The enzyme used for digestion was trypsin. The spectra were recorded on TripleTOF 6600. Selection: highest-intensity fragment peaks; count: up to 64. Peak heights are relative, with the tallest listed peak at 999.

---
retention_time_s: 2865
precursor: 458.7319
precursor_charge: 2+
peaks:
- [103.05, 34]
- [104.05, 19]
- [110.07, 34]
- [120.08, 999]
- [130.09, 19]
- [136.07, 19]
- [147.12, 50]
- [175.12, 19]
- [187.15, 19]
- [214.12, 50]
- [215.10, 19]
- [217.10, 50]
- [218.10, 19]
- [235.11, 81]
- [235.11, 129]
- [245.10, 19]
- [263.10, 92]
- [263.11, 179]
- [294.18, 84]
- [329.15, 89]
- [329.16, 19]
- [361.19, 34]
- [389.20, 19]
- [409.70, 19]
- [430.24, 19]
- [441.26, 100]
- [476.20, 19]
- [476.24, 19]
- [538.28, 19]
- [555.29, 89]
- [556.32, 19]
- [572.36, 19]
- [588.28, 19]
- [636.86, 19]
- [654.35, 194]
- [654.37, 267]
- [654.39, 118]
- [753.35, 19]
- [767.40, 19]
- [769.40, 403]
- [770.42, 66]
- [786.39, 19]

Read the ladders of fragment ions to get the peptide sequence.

For the precursor at m/z 458.7319 in charge state 2+, the neutral mass is 915.449 Da.

y-ion ladder, read starting at the C-terminus, from H2O plus a proton (19.018):
y1 147.12: +128.10 = K
y2 294.18: +147.06 = F
y3 441.26: +147.08 = F
y4 555.29: +114.03 = N
y5 654.37: +99.08 = V
y6 769.40: +115.03 = D
Last y ion to whole peptide (MH+): 147.06 = F

The b ions, taken from the N-terminus, build up from a proton (1.007):
b2 263.10: +262.09 = a mass that would fit D + F, or M + M
b4 476.20: +213.10 = a mass that would fit N + V
The last b ion falls 422.25 short of MH+ minus water, which corresponds to residues left unassigned

Matched to FDVNFFK, 915.449 Da calc.

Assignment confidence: 0.99
Identified fragments:
120.08 → imm(F)
130.09 → y1-NH3
147.12 → y1
214.12 → VN internal
215.10 → DV internal
235.11 → a2
245.10 → b2-H2O
263.10 → b2
294.18 → y2
329.15 → DVN internal
361.19 → VNF internal
441.26 → y3
476.20 → b4
538.28 → y4-NH3
555.29 → y4
654.37 → y5
753.35 → b6-NH3
769.40 → y6